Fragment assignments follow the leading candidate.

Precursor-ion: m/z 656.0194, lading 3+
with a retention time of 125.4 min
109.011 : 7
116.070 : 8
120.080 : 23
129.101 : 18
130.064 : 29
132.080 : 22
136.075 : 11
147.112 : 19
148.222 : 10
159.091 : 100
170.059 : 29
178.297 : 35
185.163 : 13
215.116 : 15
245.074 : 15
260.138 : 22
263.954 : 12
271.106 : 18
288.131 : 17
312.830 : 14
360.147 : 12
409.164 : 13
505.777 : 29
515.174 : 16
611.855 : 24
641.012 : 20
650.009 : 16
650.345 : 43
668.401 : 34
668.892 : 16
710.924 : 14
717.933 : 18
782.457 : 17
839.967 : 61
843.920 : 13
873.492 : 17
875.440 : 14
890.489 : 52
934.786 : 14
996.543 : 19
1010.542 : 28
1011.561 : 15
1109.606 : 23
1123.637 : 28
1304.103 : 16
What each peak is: 147.112 = y1 +K | 873.492 = y7 | 1010.542 = y8 +H | 505.777 = y8^2 | 1123.637 = y9 +L | 611.855 = y10^2 +V | 668.401 = y11^2 +L | 717.933 = y12^2 +V | 782.457 = y13^2 +E | 839.967 = y14^2 +D | 890.489 = y15^2 +T | 288.131 = b2 +WT | 129.101 = y1-H2O | 260.138 = a2 | 650.009 = precursor-H2O^3 | 650.345 = precursor-NH3^3 | 159.091 = W immonium
Ranked matches:
  WTDEVLVLHE[Methyl]VLEIEK (unlikely, 30%)
  WTDEVLVLHEVLE[Methyl]IEK (unlikely, 30%)
  WTDEVLVLHEVLEIE[Methyl]K (unlikely, 30%)
Precursor neutral mass: 1965.036 Da

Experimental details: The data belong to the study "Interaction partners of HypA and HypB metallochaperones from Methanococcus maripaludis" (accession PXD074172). Organism(s): Methanococcus maripaludis. The study identifies proteins that interact with the nickel metallochaperones HypA and HypB in the methanogen Methanococcus maripaludis. Strep-tagged HypA or HypB was overexpressed in M. maripaludis and affinity purified, and co-purifying proteins were identified by LC-MS/MS. For digestion, trypsin was used. For these measurements the instrument was Orbitrap Fusion Lumos.